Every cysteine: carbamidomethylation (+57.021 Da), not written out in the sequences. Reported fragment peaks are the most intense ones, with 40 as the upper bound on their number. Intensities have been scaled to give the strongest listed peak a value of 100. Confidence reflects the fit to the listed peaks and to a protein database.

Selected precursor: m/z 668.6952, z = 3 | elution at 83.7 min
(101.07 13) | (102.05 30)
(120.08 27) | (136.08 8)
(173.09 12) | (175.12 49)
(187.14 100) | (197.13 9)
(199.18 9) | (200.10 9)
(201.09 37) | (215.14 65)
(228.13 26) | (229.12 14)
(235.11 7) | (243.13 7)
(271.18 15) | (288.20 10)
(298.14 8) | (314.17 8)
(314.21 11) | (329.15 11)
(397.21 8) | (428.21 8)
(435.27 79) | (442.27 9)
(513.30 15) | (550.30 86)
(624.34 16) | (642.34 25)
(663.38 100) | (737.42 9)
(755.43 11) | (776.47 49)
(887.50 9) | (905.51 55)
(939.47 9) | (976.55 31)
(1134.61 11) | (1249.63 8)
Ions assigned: none made
Possible peptides: none found
Measured neutral mass: 2003.064 Da

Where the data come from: The sample was digested using trypsin. Spectra from Q Exactive Plus, fragmentation method HCD.